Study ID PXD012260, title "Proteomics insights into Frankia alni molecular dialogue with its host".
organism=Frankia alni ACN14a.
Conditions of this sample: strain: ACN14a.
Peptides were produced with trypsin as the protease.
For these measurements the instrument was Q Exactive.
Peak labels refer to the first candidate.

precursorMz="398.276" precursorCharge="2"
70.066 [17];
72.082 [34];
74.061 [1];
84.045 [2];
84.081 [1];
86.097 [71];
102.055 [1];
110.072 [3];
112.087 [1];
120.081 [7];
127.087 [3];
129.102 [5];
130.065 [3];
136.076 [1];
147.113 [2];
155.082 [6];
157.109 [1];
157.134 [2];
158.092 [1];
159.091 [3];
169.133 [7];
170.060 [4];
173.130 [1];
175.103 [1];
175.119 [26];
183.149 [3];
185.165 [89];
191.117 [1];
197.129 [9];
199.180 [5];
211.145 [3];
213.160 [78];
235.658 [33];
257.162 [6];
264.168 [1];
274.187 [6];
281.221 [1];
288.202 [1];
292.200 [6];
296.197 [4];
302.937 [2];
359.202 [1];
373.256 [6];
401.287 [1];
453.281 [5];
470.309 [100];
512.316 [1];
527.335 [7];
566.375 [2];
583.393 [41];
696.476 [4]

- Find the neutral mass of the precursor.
  Applying (m/z − 1.00728) × 2 yields 794.537 Da.

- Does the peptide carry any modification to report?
  No reportable modification.

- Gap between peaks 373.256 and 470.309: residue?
  Observed 97.053, residue mass 97.053, matched to proline (P).

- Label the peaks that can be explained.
  470.309: y4, 185.165: a2, 213.160: b2, 86.097: imm(L/I), 583.393: y5, 72.082: imm(V), 235.658: y4++, 175.119: y1, 70.066: imm(P), 197.129: internal-PV, 169.133: internal-PV-CO, 373.256: y3, 274.187: y2, 257.162: y2-NH3, 292.200: y5++, 453.281: y4-NH3, 296.197: internal-PVV, 696.476: y6, 183.149: internal-LP-CO, 211.145: internal-LP, 112.087: imm(R-NH3), 158.092: y1-NH3, 157.109: y1-H2O

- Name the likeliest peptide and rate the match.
  VLLPVVR
Assignment confidence: 99%
Next best: nothing close

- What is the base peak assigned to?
  The peak at m/z 470.309 comes from y4, that is, the last 4 residues (PVVR), charge 1+.

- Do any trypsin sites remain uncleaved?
  There are none.

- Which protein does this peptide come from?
  5-formyltetrahydrofolate cyclo-ligase (FRAAL6398, Q0RC09), residues 134 to 140.